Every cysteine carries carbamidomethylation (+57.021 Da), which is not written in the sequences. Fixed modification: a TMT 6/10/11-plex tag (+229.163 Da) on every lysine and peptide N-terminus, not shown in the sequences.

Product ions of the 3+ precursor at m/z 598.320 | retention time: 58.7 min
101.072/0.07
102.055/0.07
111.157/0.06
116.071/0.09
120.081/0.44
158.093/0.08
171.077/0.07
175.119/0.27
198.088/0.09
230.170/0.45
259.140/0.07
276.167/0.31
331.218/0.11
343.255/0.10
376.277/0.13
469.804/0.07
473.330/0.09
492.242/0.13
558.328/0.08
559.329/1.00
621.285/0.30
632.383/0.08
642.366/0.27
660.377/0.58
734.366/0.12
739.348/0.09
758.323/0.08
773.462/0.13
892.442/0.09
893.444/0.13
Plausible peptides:
1. TIDTLQSALESETR	confident, 99%
Mods: only the fixed ones
Elemental formula: C72[13C]4H130N19[15N]O29
Backbone bonds with an ion: 10 of 13
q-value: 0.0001
Source protein: Myosin heavy chain 7-like isoform X1 (myh7l, A0AC58H620)
Measured neutral mass: 1791.938 Da
Residues the ladder does not order: I2-D3, S7-A8, S11-E12
Fragment ions: 175.119 y1, 276.167 y2, 492.242 y4, 621.285 y5, 734.366 y6, 892.442 y8, 331.218 b1, 559.329 b3, 660.377 b4, 773.462 b5, 158.093 y1-NH3, 259.140 y2-NH3, 642.366 b4-H2O, 632.383 a4, 101.072 imm(Q), 102.055 imm(E), 230.170 cleaved tag

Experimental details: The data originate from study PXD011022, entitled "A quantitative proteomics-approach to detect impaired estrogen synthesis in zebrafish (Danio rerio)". The biological source of the sample is Danio rerio. Experimental condition: material: liver; time: 21 days exposure. Cleavage enzyme: trypsin. Measured on Q Exactive.